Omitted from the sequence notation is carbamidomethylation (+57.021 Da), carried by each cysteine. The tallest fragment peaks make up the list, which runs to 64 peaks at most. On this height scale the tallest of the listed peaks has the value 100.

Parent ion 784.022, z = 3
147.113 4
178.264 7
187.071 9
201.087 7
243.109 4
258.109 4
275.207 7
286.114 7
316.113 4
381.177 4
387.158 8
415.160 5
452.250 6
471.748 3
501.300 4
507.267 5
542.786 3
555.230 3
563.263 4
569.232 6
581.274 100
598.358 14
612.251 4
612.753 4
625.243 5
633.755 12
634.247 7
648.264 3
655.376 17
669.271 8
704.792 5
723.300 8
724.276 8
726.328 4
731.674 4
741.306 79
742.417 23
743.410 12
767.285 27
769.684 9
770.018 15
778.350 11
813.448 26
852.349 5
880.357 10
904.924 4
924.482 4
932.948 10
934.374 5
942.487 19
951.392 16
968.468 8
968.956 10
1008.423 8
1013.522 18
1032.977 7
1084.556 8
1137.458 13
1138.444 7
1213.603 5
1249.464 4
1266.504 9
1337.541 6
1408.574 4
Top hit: [Carbamyl]-NQEAGHEAAGEEAAEASGPPEKK
Match probability: 80%
Next best: something unlisted (prob. 20%)
What each peak is:
147.113 4 y(1)
178.264 7 unknown
187.071 9 int(GE)
201.087 7 int(EA)
243.109 4 unknown
258.109 4 int(QE)
275.207 7 y(2)
286.114 7 b(2)
316.113 4 int(GEE)
381.177 4 int(GPPE)
387.158 8 a(3)
415.160 5 b(3)
452.250 6 int(PPEK)
471.748 3 y(9)++
501.300 4 y(4)
507.267 5 y(10)++
542.786 3 y(11)++
555.230 3 unknown
563.263 4 unknown
569.232 6 b(11)++
581.274 100 unknown
598.358 14 y(5)
612.251 4 unknown
612.753 4 unknown
625.243 5 b(12)-NH3++
633.755 12 b(12)++
634.247 7 unknown
648.264 3 unknown
655.376 17 y(6)
669.271 8 b(13)++
704.792 5 b(14)++
723.300 8 unknown
724.276 8 unknown
726.328 4 unknown
731.674 4 y(22)+++
741.306 79 unknown
742.417 23 y(7)
743.410 12 unknown
767.285 27 unknown
769.684 9 unknown
770.018 15 unknown
778.350 11 parent-NH3+++
813.448 26 y(8)
852.349 5 unknown
880.357 10 b(8)
904.924 4 unknown
924.482 4 y(9)-H2O
932.948 10 y(19)++
934.374 5 b(9)-NH3
942.487 19 y(9)
951.392 16 b(9)
968.468 8 y(20)++
968.956 10 unknown
1008.423 8 b(10)
1013.522 18 y(10)
1032.977 7 y(21)++
1084.556 8 y(11)
1137.458 13 b(11)
1138.444 7 unknown
1213.603 5 y(12)
1249.464 4 b(12)-NH3
1266.504 9 b(12)
1337.541 6 b(13)
1408.574 4 b(14)

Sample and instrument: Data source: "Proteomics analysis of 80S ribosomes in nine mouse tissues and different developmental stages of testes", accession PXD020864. Sample origin: Mus musculus. Conditions of this sample: material: testis; time: 4 weeks postnatal; extract: 80S ribosome (monosome) proteins. Enzyme used for proteolysis: trypsin. Instrument and fragmentation method: Orbitrap Fusion Lumos, HCD.